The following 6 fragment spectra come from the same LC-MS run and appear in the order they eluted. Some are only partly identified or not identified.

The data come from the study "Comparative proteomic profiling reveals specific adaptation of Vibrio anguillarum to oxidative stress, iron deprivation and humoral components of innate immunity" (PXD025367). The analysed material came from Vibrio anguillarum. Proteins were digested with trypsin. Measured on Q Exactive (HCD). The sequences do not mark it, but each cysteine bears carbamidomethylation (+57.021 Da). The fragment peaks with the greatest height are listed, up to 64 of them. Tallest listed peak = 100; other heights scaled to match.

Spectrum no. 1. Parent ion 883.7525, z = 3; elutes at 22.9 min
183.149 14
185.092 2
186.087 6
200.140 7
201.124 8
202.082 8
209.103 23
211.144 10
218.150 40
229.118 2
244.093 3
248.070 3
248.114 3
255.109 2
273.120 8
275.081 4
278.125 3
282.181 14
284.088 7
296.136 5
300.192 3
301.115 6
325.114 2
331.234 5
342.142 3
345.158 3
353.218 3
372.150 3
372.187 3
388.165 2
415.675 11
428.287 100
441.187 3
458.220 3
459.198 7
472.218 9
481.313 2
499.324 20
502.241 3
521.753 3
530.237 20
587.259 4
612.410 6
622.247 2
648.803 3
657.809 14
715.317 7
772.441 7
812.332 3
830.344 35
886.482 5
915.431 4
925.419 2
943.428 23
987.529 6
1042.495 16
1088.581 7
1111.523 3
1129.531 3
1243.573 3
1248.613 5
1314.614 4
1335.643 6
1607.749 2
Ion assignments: 428.287 is y4; 218.150 is y2; 830.344 is b8; 209.103 is b2; 943.428 is b9; 499.324 is y5; 530.237 is b5; 1042.495 is b10; 282.181 is int. LAP; 657.809 is b13 2+; 183.149 is int. PI-CO; 415.675 is b8 2+; 211.144 is int. PI; 472.218 is b9 2+; 202.082 is int. SN; 273.120 is int. SNA; 201.124 is y2-NH3; 715.317 is b7; 200.140 is y2-H2O; 772.441 is y7; 459.198 is b4; 1088.581 is y10; 987.529 is y9; 1335.643 is y12; 186.087 is int. GQ; 612.410 is y6; 301.115 is int. GQD; 331.234 is y3; 1248.613 is y11; 296.136 is b3; 886.482 is y8; 275.081 is int. NC; 587.259 is b6; 1314.614 is b13; 915.431 is a9; 521.753 is b10 2+; 441.187 is b4-H2O; 300.192 is int. IVS; 648.803 is b13-H2O 2+; 372.150 is int. AGQD; 248.070 is int. SC; 1243.573 is b12; 1129.531 is b11; 1111.523 is b11-H2O; 502.241 is a5; 244.093 is int. QD; 278.125 is b3-H2O; 353.218 is int. APIA; 372.187 is int. VSNA; 812.332 is b8-H2O; 345.158 is int. CLA; 255.109 is int. SNA-H2O; 229.118 is int. DI; 388.165 is int. NCL; 1607.749 is y15; 925.419 is b9-H2O
Possible identities:
1. HASYAGQDIVSNASCTTNCLAPIAK (high)
Cleavages seen: 22 of 24
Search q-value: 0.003
Taxon: Vibrio anguillarum
Precursor neutral mass: 2648.236 Da

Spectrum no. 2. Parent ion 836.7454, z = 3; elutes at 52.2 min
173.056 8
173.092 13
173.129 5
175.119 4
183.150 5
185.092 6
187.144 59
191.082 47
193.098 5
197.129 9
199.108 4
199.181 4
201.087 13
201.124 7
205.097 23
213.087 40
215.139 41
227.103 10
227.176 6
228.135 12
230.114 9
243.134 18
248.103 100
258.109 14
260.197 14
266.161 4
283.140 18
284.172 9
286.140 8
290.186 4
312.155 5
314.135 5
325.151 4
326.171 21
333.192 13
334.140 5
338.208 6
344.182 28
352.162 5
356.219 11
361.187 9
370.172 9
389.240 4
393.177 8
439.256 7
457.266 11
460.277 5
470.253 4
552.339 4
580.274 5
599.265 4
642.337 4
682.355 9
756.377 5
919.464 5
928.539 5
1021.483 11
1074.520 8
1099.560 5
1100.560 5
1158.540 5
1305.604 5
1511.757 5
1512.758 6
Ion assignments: 248.103 is b2; 191.082 is b1; 283.140 is int. PAN; 260.197 is y2; 333.192 is a3; 1021.483 is y11; 370.172 is int. PANS; 361.187 is b3; 1074.520 is y21 2+; 1305.604 is y13; 1158.540 is y12; 460.277 is y4; 389.240 is y3
Possible identities:
1. [Carbamyl]-FGLPANSLNFVFHGGSGSSEAEIK (low)
Precursor neutral mass: 2507.214 Da

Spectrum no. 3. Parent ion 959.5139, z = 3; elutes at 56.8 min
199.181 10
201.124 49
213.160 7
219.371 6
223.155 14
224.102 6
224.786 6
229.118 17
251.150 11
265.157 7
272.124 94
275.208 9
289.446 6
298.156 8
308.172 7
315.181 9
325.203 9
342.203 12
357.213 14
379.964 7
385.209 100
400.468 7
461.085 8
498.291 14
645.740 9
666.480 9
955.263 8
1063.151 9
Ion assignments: 385.209 is b3; 272.124 is b2; 201.124 is int. DI-CO; 229.118 is int. DI; 223.155 is int. IH-CO; 498.291 is b4; 357.213 is a3; 342.203 is int. DIL; 251.150 is int. IH; 275.208 is y2; 315.181 is int. WK; 213.160 is int. LV; 308.172 is int. GIH
Possible identities:
1. [Carbamyl]-LDILVNNAGIHIPGSVLESSVEDWKK (very low)
Precursor neutral mass: 2875.520 Da

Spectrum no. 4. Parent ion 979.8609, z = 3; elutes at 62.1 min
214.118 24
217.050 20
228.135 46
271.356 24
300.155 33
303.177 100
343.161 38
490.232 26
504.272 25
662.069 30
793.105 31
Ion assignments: 303.177 is y2; 228.135 is b2; 343.161 is b3; 300.155 is int. IAD; 490.232 is b4; 214.118 is int. VN
Possible identities:
1. [Carbamyl]-LADFGAFVNILPGKDGLVHISQIADQR (low)
Precursor neutral mass: 2936.561 Da

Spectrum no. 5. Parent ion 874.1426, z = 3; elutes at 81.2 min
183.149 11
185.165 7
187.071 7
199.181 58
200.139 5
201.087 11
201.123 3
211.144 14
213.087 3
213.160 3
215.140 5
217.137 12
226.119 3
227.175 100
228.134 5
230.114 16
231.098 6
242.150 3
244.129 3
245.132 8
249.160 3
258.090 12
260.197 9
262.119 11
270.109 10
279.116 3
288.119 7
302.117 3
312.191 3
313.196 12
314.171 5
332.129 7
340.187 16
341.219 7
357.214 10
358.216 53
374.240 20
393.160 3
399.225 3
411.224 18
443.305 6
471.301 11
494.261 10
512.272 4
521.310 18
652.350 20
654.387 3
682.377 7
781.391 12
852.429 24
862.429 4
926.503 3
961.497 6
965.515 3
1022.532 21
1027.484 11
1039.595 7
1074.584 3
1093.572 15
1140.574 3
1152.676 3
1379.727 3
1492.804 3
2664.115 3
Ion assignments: 227.175 is b2; 199.181 is a2; 358.216 is b3; 852.429 is y7; 1022.532 is y9; 374.240 is y3; 652.350 is y5; 521.310 is y4; 411.224 is int. PLEA; 340.187 is int. PLE; 230.114 is int. ATG; 1093.572 is y10; 211.144 is int. LP; 217.137 is int. IM-CO; 781.391 is y6; 262.119 is int. FN; 183.149 is int. LP-CO; 201.087 is int. EA; 471.301 is b4; 357.214 is y3-NH3; 260.197 is y2; 245.132 is int. IM; 341.219 is int. VAGI; 332.129 is int. AEM; 1039.595 is b10; 443.305 is a4; 314.171 is int. LEA; 200.139 is int. NL-CO; 228.134 is int. NL; 512.272 is int. PLEAT; 1152.676 is b11; 242.150 is int. AGI; 226.119 is int. GSV-H2O; 244.129 is int. GSV; 279.116 is int. MF; 965.515 is y8; 393.160 is int. MFN
Possible identities:
1. IIMLPLEATGLMGSVAGIAEMFNLK isolated at M+1 (high)
Cleavages seen: 14 of 24
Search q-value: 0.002
Precursor neutral mass: 2619.406 Da (M+1 peak)

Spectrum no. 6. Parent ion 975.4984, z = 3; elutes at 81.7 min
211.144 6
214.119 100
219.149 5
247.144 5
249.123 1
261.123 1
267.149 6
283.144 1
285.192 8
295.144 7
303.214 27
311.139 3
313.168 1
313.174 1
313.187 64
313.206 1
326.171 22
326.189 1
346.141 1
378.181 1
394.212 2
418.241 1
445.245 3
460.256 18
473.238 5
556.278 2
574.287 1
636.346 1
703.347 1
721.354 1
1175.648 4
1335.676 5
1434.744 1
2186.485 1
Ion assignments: 214.119 is b2; 313.187 is b3; 303.214 is y2; 326.171 is int. PLD; 460.256 is b4; 285.192 is a3; 295.144 is int. FF; 267.149 is int. FF-CO; 211.144 is int. PL; 219.149 is int. VF-CO; 247.144 is int. VF; 473.238 is int. PLDF; 1335.676 is y11; 1175.648 is y10; 311.139 is int. FY; 394.212 is int. VFF; 418.241 is y3; 636.346 is y5; 574.287 is int. PLDFT; 249.123 is int. FT; 1434.744 is y12; 721.354 is int. PLDFTF; 283.144 is int. FY-CO; 261.123 is int. YP
Possible identities:
1. [Carbamyl]-AVVFFYPLDFTFVCPSELIAFDKR (low)
Precursor neutral mass: 2923.473 Da